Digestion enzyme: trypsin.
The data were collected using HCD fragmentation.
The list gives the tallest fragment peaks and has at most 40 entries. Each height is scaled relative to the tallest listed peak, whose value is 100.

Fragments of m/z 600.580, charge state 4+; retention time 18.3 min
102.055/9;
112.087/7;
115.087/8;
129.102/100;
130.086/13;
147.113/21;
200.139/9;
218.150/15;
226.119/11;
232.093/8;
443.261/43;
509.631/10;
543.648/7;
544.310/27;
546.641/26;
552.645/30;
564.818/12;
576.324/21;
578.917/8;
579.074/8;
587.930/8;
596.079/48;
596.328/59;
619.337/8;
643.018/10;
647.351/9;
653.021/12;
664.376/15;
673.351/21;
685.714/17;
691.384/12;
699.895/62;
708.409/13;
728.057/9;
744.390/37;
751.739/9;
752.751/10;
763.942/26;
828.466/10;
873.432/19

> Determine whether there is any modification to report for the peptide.
The answer is no.

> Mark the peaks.
147.11  y1+
218.15  y2+
443.26  y4+
544.31  y5+
673.35  y6+
744.39  y7+
873.43  y8+
643.02  y17+++
685.71  y18+++
232.09  b3+
664.38  b12++
699.90  b13++
763.94  b14++
509.63  b14+++
828.47  b15++
552.65  b15+++
576.32  b16+++
619.34  b17+++
653.02  b18+++
728.06  b20+++
751.74  b21+++
129.10  y1-H2O+
130.09  y1-NH3+
200.14  y2-H2O+
691.38  b13-NH3++
596.08  precursor-H2O++++
596.33  precursor-NH3++++
226.12  PQ internal
102.06  imm. E
112.09  imm. R-NH3

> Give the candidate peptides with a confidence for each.
SGSLKKRKQNEAAKEAETPQAK
Probability correct: 99%

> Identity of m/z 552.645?
m/z 552.645 corresponds to b15+++, i.e. the first 15 residues (SGSLKKRKQNEAAKE), charge 3+.

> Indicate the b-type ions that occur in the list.
b3, b12, b13, b14, b15, b16, b17, b18, b20 and b21.

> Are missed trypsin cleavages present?
Missed after K5, K6, R7, K8 and K14; count 5.

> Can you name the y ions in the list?
y1, y2, y4, y5, y6, y7, y8, y17 and y18.